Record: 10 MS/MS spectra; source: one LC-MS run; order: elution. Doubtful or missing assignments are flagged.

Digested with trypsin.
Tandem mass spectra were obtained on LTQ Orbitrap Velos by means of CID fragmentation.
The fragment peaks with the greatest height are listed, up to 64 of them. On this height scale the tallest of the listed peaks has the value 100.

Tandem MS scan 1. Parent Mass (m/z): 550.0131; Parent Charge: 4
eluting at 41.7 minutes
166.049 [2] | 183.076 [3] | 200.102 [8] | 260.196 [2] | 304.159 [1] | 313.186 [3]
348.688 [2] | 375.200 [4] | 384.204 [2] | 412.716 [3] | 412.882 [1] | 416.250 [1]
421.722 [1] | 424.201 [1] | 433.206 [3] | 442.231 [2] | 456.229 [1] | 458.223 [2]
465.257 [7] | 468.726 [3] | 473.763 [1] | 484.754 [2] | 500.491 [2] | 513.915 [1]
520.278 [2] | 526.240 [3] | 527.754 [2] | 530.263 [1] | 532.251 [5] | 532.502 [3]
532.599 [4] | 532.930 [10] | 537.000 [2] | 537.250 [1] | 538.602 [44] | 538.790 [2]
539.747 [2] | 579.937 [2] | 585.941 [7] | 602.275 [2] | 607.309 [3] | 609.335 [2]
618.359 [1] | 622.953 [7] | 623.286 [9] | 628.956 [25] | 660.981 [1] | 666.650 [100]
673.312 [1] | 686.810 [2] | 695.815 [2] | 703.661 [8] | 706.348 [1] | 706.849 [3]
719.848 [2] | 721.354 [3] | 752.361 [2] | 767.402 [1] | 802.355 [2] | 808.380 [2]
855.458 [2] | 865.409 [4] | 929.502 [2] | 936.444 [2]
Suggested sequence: AQIEESTSDYDREKLQER
Confidence: very likely
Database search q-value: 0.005; Observed mass: 2196.023 Da
Ions assigned:
b2-NH3	183.076
b2	200.102
y2	304.159
b3	313.186
y9+++	412.882
b4	442.231
y12+++	513.915
y17++++	532.251
y17++++ M+1	532.502
y14+++	585.941
y15+++	628.956
y16+++	666.650
y11++	719.848

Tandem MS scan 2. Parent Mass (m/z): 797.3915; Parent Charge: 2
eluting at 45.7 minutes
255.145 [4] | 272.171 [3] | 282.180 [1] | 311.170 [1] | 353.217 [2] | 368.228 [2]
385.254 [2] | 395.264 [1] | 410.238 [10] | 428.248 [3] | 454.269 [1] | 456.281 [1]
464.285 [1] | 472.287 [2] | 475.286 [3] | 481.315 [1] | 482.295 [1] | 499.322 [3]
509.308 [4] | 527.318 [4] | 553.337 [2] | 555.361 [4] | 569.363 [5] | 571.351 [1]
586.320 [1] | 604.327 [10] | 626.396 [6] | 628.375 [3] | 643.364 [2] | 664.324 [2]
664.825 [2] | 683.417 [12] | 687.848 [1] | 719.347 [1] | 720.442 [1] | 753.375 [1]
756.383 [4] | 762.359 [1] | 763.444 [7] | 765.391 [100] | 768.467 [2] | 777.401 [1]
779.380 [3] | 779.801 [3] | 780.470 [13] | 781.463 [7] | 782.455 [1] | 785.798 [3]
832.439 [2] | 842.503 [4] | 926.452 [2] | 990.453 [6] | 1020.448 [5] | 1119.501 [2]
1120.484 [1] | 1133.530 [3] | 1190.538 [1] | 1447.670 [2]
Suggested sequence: VTM[Oxidation]REEIDEASGLK
Confidence: very likely
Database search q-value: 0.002; Observed mass: 1592.768 Da
Ions assigned:
y5	475.286
y6-H2O	586.320
y6	604.327
y7	719.347
parent-CH4SO++	765.391
y8	832.439
b8-CH4SO	926.452
b8	990.453
b9	1119.501
b10	1190.538
b13	1447.670

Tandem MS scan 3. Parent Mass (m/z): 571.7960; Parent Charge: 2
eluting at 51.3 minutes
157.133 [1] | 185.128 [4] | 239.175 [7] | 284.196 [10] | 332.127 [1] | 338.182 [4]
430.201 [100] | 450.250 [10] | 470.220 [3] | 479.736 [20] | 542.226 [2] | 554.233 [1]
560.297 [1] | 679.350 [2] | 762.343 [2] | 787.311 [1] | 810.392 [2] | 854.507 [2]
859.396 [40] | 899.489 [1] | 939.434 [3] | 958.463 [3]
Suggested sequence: IAVPPMTEER
Confidence: very likely
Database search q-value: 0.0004; Observed mass: 1141.577 Da
Ions assigned:
a2	157.133
b2	185.128
b3	284.196
y7++	430.201
y8++	479.736
y6	762.343
y7	859.396
y8	958.463

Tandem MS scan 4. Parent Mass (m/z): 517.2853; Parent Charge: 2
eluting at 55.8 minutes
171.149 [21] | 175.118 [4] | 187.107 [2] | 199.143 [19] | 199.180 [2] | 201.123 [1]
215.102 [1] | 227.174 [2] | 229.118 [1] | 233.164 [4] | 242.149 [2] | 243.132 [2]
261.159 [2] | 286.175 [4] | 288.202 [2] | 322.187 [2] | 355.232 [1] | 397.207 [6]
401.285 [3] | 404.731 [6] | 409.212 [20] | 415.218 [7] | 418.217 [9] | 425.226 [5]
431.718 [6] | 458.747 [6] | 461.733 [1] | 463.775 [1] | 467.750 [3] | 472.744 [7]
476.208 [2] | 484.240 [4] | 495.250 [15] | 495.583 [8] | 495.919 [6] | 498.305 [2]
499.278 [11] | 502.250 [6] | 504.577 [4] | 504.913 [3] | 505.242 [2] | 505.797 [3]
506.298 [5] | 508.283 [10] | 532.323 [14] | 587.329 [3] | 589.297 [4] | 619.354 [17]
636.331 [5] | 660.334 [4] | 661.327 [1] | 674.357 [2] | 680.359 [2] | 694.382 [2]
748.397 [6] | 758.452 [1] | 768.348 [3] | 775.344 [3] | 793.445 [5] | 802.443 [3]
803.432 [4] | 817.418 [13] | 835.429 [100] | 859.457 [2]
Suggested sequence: VVSESPLFR
Confidence: near certain
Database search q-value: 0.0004; Observed mass: 1032.556 Da
Ions assigned:
a2	171.149
y1	175.118
internal VS	187.107
b2	199.143
internal LF-CO	233.164
internal LF	261.159
b3	286.175
y2	322.187
b4-H2O	397.207
y7-H2O++	409.212
b4	415.218
y7++	418.217
y8-H2O++	458.747
y8++	467.750
b5-H2O	484.240
b5	502.250
parent-H2O++	508.283
y4	532.323
y5	619.354
y6	748.397
y7-H2O	817.418
y7	835.429
b8	859.457

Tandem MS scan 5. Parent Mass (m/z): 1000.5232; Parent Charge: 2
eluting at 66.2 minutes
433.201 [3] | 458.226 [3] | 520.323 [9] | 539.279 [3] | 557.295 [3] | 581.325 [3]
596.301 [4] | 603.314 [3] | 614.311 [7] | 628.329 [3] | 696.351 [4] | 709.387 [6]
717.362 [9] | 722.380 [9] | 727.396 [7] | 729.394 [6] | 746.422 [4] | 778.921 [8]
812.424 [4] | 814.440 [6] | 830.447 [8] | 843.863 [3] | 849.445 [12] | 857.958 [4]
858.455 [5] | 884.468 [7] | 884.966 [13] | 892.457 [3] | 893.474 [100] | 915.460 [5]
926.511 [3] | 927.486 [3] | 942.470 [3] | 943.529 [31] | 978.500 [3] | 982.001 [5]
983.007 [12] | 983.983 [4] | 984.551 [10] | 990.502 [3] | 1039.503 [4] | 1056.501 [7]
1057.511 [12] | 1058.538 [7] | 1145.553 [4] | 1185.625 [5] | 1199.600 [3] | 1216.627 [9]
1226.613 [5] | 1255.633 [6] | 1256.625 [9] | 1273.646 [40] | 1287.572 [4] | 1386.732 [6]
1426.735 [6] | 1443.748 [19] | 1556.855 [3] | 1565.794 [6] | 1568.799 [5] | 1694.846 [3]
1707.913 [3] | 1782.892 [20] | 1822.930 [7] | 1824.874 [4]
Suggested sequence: VDASALGIGGTDILNRNDAK
Confidence: near certain
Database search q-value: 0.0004; Observed mass: 1999.032 Da
Ions assigned:
b6-H2O	539.279
b6	557.295
b7-H2O	596.301
y5	603.314
b7	614.311
b8-H2O	709.387
y6	717.362
y14++	722.380
b8	727.396
y15++	778.921
y16++	814.440
y7	830.447
y17-NH3++	849.445
y17++	857.958
y17++ M+1	858.455
y18-H2O++	884.468
y18-NH3++	884.966
y18++	893.474
y8-NH3	926.511
y8	943.529
b12-H2O	1039.503
b12	1057.511
y11-NH3	1199.600
y11	1216.627
y12-H2O	1255.633
y12-NH3	1256.625
y12	1273.646
y13	1386.732
y14-NH3	1426.735
y14	1443.748
b18	1782.892

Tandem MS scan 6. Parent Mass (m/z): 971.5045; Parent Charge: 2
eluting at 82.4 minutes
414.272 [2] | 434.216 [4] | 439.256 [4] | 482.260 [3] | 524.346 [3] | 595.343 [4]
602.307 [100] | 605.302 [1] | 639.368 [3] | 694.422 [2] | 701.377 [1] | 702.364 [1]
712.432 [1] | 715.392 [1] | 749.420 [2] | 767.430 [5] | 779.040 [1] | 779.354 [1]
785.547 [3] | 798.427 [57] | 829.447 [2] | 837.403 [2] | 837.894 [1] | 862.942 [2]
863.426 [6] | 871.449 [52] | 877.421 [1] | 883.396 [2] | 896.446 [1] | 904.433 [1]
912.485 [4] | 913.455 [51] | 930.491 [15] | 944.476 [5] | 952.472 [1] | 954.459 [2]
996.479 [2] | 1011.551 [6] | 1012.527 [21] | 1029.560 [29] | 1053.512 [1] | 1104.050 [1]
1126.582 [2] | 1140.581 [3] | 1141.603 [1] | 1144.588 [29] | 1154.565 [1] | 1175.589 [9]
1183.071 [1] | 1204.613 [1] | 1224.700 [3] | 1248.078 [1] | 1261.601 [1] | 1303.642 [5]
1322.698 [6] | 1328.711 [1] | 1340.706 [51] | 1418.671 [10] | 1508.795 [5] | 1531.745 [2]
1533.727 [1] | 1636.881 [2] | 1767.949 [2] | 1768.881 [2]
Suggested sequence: LSPLLDQYVDPVPAQMR
Confidence: near certain
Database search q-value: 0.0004; Observed mass: 1940.994 Da
Ions assigned:
y3	434.216
internal PLLD	439.256
b5	524.346
y5	602.307
b6	639.368
y6	701.377
b7-H2O	749.420
b7	767.430
y7	798.427
y15-NH3++	862.942
y15++	871.449
b8-H2O	912.485
y8	913.455
b8	930.491
b9-H2O	1011.551
y9	1012.527
b9	1029.560
b10-H2O	1126.582
b10	1144.588
y10	1175.589
y11	1303.642
b12-H2O	1322.698
b12	1340.706
y12	1418.671
b14	1508.795
y13	1531.745

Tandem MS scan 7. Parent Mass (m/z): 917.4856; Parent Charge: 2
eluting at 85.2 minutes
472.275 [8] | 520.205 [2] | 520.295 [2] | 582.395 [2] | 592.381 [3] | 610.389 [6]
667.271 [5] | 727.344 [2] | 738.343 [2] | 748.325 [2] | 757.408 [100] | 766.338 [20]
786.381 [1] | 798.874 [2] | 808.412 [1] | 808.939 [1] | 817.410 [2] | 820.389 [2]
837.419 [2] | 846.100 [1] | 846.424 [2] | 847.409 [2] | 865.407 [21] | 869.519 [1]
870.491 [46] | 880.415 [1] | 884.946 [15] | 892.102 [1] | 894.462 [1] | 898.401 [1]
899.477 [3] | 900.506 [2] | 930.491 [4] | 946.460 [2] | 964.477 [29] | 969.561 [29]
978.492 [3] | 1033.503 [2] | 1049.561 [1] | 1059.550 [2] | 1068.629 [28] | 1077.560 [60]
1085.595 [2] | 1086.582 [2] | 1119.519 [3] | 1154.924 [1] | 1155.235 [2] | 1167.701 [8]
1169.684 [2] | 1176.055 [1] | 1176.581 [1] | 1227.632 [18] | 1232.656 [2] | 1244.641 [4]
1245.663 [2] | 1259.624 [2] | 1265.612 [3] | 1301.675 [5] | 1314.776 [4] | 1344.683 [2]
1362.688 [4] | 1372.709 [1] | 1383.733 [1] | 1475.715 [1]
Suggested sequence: FGGEEFVVVLPSTPIDK
Confidence: very likely
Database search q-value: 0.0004; Observed mass: 1832.957 Da
Ions assigned:
y4	472.275
b5	520.205
b6	667.271
a7	738.343
b7-H2O	748.325
y7	757.408
b7	766.338
a8	837.419
b8	865.407
y8	870.491
b9-H2O	946.460
b9	964.477
y9	969.561
a10	1049.561
b10-H2O	1059.550
y10	1068.629
b10	1077.560
y11	1167.701
y12	1314.776
b13-H2O	1344.683
b13	1362.688

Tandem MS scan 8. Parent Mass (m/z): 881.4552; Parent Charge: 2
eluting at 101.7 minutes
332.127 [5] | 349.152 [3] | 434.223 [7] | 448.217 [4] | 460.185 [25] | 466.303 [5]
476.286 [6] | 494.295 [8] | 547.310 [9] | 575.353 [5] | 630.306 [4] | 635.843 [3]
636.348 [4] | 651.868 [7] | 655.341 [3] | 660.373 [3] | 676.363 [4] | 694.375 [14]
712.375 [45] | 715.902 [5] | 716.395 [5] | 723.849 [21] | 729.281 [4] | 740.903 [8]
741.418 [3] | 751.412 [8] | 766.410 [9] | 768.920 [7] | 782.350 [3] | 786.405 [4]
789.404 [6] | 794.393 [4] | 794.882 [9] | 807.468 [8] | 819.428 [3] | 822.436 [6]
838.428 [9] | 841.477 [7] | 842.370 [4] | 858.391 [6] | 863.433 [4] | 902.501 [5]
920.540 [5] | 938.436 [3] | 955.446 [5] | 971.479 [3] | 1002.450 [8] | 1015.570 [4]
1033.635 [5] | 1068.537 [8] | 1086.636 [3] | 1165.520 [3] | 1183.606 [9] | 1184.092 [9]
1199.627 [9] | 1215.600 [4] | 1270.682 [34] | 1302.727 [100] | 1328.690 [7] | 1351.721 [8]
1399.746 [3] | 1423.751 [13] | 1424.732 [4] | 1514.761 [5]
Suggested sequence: MEAQPGDLLLFIADTK
Confidence: near certain
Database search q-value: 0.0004; Observed mass: 1760.896 Da
Ions assigned:
b3	332.127
y4	434.223
b4	460.185
y5	547.310
y12++	651.868
y6-H2O	676.363
y6	694.375
y13++	715.902
b7	729.281
y14++	751.412
y7	807.468
b8	842.370
y8	920.540
b9-NH3	938.436
b9	955.446
y9	1033.635
b10	1068.537
b11	1215.600
y12	1302.727
b12	1328.690
b13	1399.746
b14	1514.761

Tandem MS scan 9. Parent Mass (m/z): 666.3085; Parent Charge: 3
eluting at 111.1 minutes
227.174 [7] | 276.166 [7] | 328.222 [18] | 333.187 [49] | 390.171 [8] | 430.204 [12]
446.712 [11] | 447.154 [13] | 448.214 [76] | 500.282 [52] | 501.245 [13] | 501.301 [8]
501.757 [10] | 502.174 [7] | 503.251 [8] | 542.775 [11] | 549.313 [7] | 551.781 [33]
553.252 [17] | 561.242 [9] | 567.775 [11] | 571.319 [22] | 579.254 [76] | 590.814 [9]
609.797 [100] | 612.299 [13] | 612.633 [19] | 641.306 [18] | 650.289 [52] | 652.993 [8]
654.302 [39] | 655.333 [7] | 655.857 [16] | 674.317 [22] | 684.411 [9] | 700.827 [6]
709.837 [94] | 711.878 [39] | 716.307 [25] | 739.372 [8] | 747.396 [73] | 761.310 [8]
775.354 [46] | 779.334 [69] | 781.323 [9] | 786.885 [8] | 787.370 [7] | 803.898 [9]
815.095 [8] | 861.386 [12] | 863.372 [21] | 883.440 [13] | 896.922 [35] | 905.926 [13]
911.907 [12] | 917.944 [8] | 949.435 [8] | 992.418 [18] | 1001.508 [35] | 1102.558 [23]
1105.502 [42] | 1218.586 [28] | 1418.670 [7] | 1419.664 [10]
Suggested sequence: GEGEETLFELIEAMDGTR
Confidence: near certain
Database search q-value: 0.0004; Observed mass: 1995.904 Da
Ions assigned:
internal LI	227.174
y2	276.166
y3	333.187
y7++	390.171
y4-H2O	430.204
y8++	446.712
internal EAMD	447.154
y4	448.214
b5	502.174
y9++	503.251
y5-H2O	561.242
y10++	567.775
y5	579.254
y11++	641.306
y6	650.289
b7	716.307
y13-H2O++	739.372
y7	779.334
y14-H2O++	803.898
b8	863.372
y16-H2O++	896.922
y16++	905.926
b9	992.418
b10	1105.502
b11	1218.586
b13	1418.670
b13 M+1	1419.664

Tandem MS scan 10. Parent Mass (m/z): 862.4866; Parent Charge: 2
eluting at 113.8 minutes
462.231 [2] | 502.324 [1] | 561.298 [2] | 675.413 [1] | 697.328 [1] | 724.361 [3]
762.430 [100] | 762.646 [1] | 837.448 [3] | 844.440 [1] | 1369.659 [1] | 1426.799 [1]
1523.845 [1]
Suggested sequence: SLPPEEITELLELLK
Confidence: toss-up
Observed mass: 1722.959 Da
Ions assigned:
y4	502.324
y13++	762.430
y12	1426.799
y13	1523.845